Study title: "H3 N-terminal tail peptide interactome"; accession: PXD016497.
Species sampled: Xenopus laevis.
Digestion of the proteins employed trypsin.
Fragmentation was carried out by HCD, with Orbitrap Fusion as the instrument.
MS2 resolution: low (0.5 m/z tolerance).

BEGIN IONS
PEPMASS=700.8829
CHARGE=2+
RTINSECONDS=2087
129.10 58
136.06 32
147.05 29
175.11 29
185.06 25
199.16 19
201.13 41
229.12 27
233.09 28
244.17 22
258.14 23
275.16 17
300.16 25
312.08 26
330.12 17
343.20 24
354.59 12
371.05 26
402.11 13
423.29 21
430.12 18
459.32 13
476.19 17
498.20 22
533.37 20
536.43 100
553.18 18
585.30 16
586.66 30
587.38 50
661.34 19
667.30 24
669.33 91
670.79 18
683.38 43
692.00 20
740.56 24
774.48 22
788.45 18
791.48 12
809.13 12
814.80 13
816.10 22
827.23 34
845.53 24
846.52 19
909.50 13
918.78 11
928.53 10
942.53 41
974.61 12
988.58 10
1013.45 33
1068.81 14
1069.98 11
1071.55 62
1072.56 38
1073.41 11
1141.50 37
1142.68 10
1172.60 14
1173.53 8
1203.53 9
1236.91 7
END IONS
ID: EVTPEALQMVKR (very strong)
PTMs: none | Calculated mass: 1399.7493 Da | Mass error: +1.4 ppm | Matched intensity: 33% | Backbone bonds with an ion: 8 of 11 | Neutral mass: 1399.751 Da | Order not fixed by the main ion series: E1-V2, M9-K11
Annotation: 175.11 is y1, 201.13 is a2, 229.12 is b2, 312.08 is b3-18, 330.12 is b3, 423.29 is y7^2, 533.37 is y4, 536.43 is y9^2, 586.66 is y10^2, 661.34 is y5, 692.00 is precursor-18^2, 774.48 is y6, 845.53 is y7, 974.61 is y8, 1071.55 is y9, 1072.56 is y9 13C, 1172.60 is y10, 1173.53 is y10 13C